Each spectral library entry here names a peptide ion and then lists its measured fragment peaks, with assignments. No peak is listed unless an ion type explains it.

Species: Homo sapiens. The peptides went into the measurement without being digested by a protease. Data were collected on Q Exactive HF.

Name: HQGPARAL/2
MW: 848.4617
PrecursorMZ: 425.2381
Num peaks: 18
84.045 2 Q-NH3 immonium
101.072 2 Q immonium
110.072 100 H immonium
132.103 3 y1+
203.140 1 y2+
238.130 1 a2+
248.115 7 b2-H2O+
249.099 23 b2-NH3+
266.125 32 b2+
305.137 2 b3-H2O+
323.147 2 b3+
359.242 2 y3+
527.331 7 y5+
584.353 57 y6+
630.314 1 b6-NH3+
695.389 2 y7-NH3+
712.411 17 y7+
849.473 24 parent+
Confidence: very strong

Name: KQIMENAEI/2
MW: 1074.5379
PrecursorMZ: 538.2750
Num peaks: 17
84.045 24 E-H2O immonium
84.081 64 K-NH3 immonium
86.097 83 L/I immonium
87.056 7 N immonium
101.071 10 Q immonium
102.055 29 E immonium
104.053 4 M immonium
132.102 30 y1+
240.134 3 b2-NH3+
243.134 19 y2-H2O+
370.246 3 b3+
501.285 5 b4+
630.325 5 b5+
727.345 5 b6-NH3+
744.367 5 b6+
797.394 100 b7-H2O+
815.415 9 b7+
Confidence: very strong

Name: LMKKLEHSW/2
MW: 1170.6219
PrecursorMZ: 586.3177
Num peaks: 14
84.045 14 E-H2O immonium
84.081 88 K-NH3 immonium
86.097 100 L/I immonium
110.072 29 H immonium
159.092 22 W immonium
205.097 26 y1+
217.137 56 a2+
245.133 12 b2+
292.129 44 y2+
411.177 11 y3-H2O+
429.189 21 y3+
781.399 14 y6-H2O+
799.406 43 y6+
927.503 60 y7+
Confidence: very strong

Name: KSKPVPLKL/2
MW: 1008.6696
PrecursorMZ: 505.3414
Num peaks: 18
70.066 23 P immonium
72.082 31 V immonium
84.081 100 K-NH3 immonium
86.097 72 L/I immonium
199.108 6 b2-NH3+
216.134 19 b2+
242.186 4 y2-H2O+
260.197 26 y2+
339.239 11 int(PLK)
344.229 9 b3+
407.266 5 int(PVPL)
439.795 6 b8++
470.334 34 y4+
540.350 17 b5+
666.453 17 y6+
750.490 30 b7+
881.585 11 y8+
1009.676 36 parent+
Confidence: very strong

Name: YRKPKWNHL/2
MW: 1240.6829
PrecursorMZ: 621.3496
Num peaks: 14
86.097 31 L/I immonium
110.072 77 H immonium
269.161 100 y2+
303.146 23 b2-NH3+
383.203 18 y3+
448.267 26 b3+
569.287 21 y4+
663.340 17 int(PKWNH)
673.416 36 b5+
794.432 22 y6+
841.482 25 b6-H2O+
859.492 22 b6+
973.536 62 b7+
1110.587 69 b8+
Confidence: very strong